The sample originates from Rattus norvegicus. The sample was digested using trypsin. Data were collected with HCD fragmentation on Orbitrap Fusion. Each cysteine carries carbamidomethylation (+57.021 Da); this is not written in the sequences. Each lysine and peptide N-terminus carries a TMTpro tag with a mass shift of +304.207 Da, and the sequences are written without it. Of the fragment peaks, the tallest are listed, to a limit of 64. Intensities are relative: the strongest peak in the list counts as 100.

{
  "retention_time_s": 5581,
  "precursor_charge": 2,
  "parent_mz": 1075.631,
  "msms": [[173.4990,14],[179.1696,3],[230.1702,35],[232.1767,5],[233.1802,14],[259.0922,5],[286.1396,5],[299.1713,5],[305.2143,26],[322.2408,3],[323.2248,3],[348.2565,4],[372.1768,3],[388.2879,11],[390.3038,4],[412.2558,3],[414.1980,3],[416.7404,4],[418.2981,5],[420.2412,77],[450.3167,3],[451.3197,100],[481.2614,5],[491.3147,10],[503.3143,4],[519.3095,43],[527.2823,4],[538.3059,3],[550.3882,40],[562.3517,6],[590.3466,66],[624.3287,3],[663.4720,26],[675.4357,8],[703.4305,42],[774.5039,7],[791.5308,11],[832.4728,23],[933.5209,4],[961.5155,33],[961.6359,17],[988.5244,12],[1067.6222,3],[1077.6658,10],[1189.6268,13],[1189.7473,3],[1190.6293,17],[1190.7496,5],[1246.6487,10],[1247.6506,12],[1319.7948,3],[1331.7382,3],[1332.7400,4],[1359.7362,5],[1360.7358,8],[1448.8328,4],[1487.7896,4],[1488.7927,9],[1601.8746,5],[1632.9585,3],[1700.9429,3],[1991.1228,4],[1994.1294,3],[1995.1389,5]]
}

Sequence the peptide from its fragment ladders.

The neutral mass calculated from the precursor m/z 1075.631 and charge 2+ is 2149.247 Da.

y-ion series, C-terminus onward, starting at 19.018 (water plus a proton):
y1 451.3197: +432.3019 = K(+304.21)
y2 550.3882: +99.0685 = V
y3 663.4720: +113.0838 = L/I
y4 791.5308: +128.0588 = Q
y6 961.6359: +170.1051 = a gap that may be A + V, or G + L/I (this step gives no order)
y8 1189.7473: +228.1114 = a gap that may be D + L/I, or E + V, or M + P (this step gives no order)
Last y ion to MH+: 960.51 = a stretch of undetermined residues

Start at 1.007 (a proton) and follow the b series from the N-terminus:
b1 420.2412: +419.2339 = D with the terminal +304.21
b2 519.3095: +99.0683 = V
b3 590.3466: +71.0371 = A
b4 703.4305: +113.0839 = L/I
b5 832.4728: +129.0423 = E
b6 961.5155: +129.0427 = E
b8 1189.6268: +228.1113 = a gap that may be D + L/I, or E + V, or M + P (this step gives no order)
b9 1246.6487: +57.0219 = G
b10 1359.7362: +113.0875 = L/I
b11 1487.7896: +128.0534 = Q
What is left from the last b ion to MH+ less water: 644.45 = a stretch of undetermined residues

Together the steps give DVALEE[228.1113 Da]GLQLVK, with each open stretch written as its mass. I and L are not distinguished.

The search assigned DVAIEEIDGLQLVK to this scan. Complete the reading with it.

The gap of 228.1113 is ID, calculated 228.111.
The peptide's calculated mass is 2149.249 Da.

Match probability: 99%
Peaks accounted for:
  259.09 internal EE
  286.14 internal IDG
  299.17 internal GLQ
  305.21 tag ion
  372.18 internal IEE
  412.26 internal GLQL
  414.20 internal DGLQ
  420.24 b1
  451.32 y1
  491.31 a2
  519.31 b2
  550.39 y2
  562.35 a3
  590.35 b3
  663.47 y3
  675.44 a4
  703.43 b4
  774.50 y4-NH3
  791.53 y4
  832.47 b5
  933.52 a6
  961.52 b6
  961.64 y6
  1189.63 b8
  1189.75 y8
  1190.63 b8 13C
  1246.65 b9
  1247.65 b9 13C
  1331.74 a10
  1332.74 a10 13C
  1359.74 b10
  1487.79 b11